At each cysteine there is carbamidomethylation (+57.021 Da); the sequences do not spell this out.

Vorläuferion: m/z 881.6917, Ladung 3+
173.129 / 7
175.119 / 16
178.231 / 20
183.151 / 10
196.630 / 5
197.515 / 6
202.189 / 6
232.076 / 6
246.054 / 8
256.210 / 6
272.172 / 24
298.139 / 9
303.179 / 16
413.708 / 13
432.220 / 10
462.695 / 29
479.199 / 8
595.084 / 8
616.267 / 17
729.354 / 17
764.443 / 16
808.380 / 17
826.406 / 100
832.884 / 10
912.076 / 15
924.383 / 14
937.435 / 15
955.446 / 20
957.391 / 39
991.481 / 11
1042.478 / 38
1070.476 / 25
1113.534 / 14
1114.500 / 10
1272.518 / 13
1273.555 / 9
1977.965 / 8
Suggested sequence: INHTDSSSDLSDCASEPLS[Phospho]DEQR (99%)
Mods: phosphorylation on S19
Elemental formula: C100H160N31O49PS
Bonds covered: 6 of 22
Organism: Mus musculus
Observed mass: 2642.053 Da
Identified fragments: 826.406 (y7-H3PO4); 957.391 (b9); 1042.478 (y9-H3PO4); 462.695 (y7(2+)); 1070.476 (b10); 955.446 (y8-H3PO4); 729.354 (y6-H3PO4); 616.267 (y5-H3PO4); 175.119 (y1); 303.179 (y2); 924.383 (y7); 413.708 (y7-H3PO4(2+)); 432.220 (y3); 1273.555 (y11-H3PO4); 479.199 (b9(2+)); 232.076 (int(CA))

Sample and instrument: Taxonomy: Mus musculus. Recorded for this sample: strain: C57; material: sensorimotor cortex homogenate; treatment: monomeric alpha-synuclein (control); time: 3 months post-injection; extract: phosphopeptide enrichment (PolyMAC). The enzyme used for digestion was trypsin. Acquisition: HCD on Orbitrap Fusion Lumos.